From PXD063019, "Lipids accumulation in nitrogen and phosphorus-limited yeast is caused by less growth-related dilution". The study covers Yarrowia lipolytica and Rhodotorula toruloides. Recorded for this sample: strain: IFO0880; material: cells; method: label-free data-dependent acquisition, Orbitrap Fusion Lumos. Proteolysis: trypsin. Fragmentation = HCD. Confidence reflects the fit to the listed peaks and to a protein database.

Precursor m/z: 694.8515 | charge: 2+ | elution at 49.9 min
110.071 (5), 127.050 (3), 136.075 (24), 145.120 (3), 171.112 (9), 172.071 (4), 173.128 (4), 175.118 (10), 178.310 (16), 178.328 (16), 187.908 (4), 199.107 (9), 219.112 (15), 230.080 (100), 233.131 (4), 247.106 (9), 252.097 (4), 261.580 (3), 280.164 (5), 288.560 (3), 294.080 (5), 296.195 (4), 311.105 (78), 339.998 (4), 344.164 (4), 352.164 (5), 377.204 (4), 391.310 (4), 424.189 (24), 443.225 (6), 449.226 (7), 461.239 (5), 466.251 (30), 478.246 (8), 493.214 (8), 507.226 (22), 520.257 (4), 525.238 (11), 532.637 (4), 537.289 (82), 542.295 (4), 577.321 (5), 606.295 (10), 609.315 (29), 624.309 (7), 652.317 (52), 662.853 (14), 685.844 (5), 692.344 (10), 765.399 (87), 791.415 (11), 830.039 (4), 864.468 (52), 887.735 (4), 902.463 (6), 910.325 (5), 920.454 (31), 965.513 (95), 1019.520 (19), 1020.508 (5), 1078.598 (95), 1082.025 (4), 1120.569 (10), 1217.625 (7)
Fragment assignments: 110.071 is immonium H | 136.075 is immonium Y | 175.118 is y_1 | 247.106 is b_2-CH4SO | 311.105 is b_2 | 424.189 is b_3 | 449.226 is y_4-NH3 | 461.239 is b_4-CH4SO | 466.251 is y_4 | 507.226 is b_4-H2O | 520.257 is y_5-NH3 | 525.238 is b_4 | 537.289 is y_5 | 606.295 is b_5-H2O | 624.309 is b_5 | 652.317 is y_6 | 662.853 is parent-CH4SO^2+ | 685.844 is parent-H2O^2+ | 765.399 is y_7 | 864.468 is y_8 | 965.513 is y_9 | 1020.508 is b_9 | 1078.598 is y_10
Suggested sequence: YM[+15.9949]ITVIDAPGHR [firm]
PTMs: oxidation on M2
Elemental formula: C61H97N17O18S
Matched intensity: 64%
Backbone bonds with an ion: 9 of 11
Residues the ladder does not order: Y1-M2, G10-H11